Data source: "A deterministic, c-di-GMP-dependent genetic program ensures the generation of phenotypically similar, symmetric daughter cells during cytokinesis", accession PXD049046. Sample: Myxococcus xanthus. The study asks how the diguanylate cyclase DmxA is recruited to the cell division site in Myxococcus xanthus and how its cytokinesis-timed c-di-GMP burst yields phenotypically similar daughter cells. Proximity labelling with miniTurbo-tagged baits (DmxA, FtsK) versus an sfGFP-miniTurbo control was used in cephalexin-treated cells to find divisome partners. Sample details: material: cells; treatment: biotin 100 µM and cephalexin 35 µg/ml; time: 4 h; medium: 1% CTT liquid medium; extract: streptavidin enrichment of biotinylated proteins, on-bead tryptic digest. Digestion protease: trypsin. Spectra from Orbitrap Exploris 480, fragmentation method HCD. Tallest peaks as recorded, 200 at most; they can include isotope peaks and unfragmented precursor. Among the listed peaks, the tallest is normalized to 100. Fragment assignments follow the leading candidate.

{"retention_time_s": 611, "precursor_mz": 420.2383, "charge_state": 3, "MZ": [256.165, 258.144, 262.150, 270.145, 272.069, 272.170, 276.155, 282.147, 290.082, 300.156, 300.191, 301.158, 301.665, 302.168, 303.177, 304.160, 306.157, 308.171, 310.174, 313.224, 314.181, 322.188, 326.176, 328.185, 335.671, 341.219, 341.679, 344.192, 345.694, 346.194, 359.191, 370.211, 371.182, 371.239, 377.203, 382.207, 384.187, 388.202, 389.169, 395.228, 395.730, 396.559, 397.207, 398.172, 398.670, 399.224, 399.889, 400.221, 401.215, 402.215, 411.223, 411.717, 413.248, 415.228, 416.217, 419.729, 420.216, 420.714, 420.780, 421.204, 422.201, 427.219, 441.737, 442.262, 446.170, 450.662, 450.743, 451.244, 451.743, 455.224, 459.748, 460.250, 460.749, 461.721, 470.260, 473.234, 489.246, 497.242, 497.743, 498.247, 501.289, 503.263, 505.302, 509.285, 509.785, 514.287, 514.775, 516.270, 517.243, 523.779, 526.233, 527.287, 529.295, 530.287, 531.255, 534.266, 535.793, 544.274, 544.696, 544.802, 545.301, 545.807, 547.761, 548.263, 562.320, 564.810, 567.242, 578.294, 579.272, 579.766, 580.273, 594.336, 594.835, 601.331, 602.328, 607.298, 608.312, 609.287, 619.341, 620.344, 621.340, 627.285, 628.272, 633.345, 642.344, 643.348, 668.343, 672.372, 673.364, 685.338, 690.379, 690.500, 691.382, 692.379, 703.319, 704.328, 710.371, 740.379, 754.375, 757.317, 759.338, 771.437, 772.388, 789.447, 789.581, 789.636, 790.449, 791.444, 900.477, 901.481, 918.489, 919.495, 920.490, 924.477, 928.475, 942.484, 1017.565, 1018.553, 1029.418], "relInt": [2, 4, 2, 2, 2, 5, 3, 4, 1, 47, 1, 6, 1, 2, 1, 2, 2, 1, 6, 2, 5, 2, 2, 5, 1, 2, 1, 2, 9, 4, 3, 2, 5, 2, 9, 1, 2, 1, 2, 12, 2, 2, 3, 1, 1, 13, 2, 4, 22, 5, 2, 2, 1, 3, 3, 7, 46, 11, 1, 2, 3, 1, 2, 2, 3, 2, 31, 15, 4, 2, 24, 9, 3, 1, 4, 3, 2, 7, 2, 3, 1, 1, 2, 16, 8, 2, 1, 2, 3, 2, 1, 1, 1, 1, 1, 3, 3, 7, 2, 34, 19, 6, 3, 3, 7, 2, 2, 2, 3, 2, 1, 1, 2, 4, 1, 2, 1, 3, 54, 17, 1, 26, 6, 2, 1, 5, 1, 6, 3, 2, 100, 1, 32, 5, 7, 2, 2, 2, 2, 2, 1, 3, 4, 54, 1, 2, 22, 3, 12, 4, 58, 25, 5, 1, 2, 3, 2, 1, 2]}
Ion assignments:
276.155  y2
377.203  y3
505.302  y4
562.320  y5
619.341  y6
310.174  y6²⁺
690.379  y7
345.694  y7²⁺
789.447  y8
395.228  y8²⁺
918.489  y9
459.748  y9²⁺
1017.565  y10
509.285  y10²⁺
544.802  y11²⁺
594.336  y12²⁺
396.559  y12³⁺
341.219  b4
470.260  b5
258.144  y2-H2O
359.191  y3-H2O
601.331  y6-H2O
672.372  y7-H2O
771.437  y8-H2O
900.477  y9-H2O
450.743  y9-H2O²⁺
535.793  y11-H2O²⁺
313.224  a4
282.147  int. AVE-H2O
300.156  int. AVE
314.181  int. AGGK
328.185  int. VEV
344.192  int. GGKT
399.224  int. VAVE
416.217  int. GKTE
301.158  int. AVE 13C
346.194  y7²⁺ 13C
395.730  y8²⁺ 13C
451.244  y9-H2O²⁺ 13C
451.743  y9-H2O²⁺ 13C2
460.250  y9²⁺ 13C
460.749  y9²⁺ 13C2
509.785  y10²⁺ 13C
545.301  y11²⁺ 13C
545.807  y11²⁺ 13C2
620.344  y6 13C
691.382  y7 13C
692.379  y7 13C2
790.449  y8 13C
901.481  y9-H2O 13C
919.495  y9 13C
920.490  y9 13C2
Top candidate: AVAVEVAGGKTEK
Match probability: 99%
Could also be: none
Molecular formula: C54H95N15O19; Monoisotopic mass: 1257.6929 Da; Precursor mass error: +0.2 ppm; Bond coverage: 11 of 12; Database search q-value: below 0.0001; Measured neutral mass: 1257.693 Da; Order taken from the database: E12-K13